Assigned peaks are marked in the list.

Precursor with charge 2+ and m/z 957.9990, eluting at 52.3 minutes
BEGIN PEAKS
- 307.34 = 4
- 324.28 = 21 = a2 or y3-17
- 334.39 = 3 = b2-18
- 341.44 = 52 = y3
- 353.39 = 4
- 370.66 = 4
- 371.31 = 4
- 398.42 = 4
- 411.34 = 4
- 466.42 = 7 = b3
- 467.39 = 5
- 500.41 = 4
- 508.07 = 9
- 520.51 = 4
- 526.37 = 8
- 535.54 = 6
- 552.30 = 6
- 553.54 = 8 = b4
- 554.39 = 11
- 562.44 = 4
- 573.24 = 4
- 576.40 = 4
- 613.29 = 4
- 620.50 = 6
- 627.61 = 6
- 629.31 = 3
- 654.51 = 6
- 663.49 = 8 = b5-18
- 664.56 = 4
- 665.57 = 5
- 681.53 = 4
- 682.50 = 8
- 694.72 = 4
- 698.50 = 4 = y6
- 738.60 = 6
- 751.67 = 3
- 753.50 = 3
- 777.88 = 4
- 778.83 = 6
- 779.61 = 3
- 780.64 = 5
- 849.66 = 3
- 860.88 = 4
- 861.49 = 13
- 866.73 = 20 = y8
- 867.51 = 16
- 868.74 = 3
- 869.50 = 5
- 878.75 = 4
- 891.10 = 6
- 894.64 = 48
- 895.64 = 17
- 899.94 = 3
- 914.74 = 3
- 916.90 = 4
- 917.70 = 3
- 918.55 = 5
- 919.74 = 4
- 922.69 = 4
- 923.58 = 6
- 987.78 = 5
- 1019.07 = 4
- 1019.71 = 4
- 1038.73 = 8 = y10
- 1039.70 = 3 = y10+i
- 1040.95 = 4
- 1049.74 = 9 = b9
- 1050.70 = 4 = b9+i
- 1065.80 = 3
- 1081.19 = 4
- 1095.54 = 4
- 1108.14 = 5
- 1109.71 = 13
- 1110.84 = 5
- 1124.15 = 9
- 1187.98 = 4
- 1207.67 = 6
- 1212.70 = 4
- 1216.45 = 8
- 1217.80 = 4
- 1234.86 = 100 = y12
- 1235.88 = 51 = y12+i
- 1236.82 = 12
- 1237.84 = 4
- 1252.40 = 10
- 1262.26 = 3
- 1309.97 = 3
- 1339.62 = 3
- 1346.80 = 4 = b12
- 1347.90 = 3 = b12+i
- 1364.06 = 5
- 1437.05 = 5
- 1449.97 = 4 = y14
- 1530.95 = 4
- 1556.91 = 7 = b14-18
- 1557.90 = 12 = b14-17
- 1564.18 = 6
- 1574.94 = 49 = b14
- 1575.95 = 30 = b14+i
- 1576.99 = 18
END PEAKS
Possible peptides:
#1 (cam)-FFNSKPVTAPAELDPPK (fair, 70%)
#2 something else (speculative, 30%)
Neutral mass: 1913.983 Da

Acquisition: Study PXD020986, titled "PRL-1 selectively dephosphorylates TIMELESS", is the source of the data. The sample comes from Drosophila melanogaster. tagged TIM or PER with kinases, plus PRL-1 or PRL-1 dsRNA. S2 cells transfected with kinases, tagged TIM/PER and PRL-1 or PRL-1 dsRNA; copper induction, MG132 and cycloheximide; immunoprecipitation, SDS-PAGE band excision, in-gel digestion; LTQ Orbitrap Elite phosphosite identification (Proteome Discoverer msf results). The sample: strain: S2; material: cells, immunoprecipitated gel band. The protein sample was treated with trypsin for digestion. Peptides were fragmented with CID and the spectra were recorded on LTQ Orbitrap Elite. The fragment scans are low resolution (about ±0.5 m/z).